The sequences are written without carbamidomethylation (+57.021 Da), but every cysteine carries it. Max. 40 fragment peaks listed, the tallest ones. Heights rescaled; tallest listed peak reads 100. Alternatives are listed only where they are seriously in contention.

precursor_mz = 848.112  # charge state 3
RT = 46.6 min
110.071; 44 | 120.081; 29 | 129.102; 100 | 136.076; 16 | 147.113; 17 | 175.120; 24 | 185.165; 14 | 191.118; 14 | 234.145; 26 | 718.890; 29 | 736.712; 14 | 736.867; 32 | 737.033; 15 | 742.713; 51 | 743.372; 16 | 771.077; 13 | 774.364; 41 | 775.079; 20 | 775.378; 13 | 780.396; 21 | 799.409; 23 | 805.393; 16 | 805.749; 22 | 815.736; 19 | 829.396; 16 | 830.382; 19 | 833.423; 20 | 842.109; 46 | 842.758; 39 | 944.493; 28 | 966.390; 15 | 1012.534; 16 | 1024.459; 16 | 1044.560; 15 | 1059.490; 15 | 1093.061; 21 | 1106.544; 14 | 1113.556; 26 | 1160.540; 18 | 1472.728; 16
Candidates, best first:
- RLLGLRGESPELDLSYSHSDLGK (confidence 60%)
Precursor neutral mass: 2541.314 Da
Annotated peaks: 110.071 imm(H) | 129.102 y1-H2O | 136.076 imm(Y) | 147.113 y1 | 718.890 b13(2+) | 743.372 y7 | 842.109 parent-H2O(3+) | 1012.534 b18(2+) | 1106.544 y10 | 1113.556 b20(2+)

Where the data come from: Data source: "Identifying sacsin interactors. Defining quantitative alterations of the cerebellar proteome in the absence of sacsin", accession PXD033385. Organisms in this study: Homo sapiens and Mus musculus. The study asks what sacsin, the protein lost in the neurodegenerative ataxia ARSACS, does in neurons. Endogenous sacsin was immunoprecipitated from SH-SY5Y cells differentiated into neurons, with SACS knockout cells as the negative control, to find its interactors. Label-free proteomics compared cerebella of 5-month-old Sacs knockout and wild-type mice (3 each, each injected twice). Proteolysis was carried out with trypsin. The spectra were recorded with HCD fragmentation.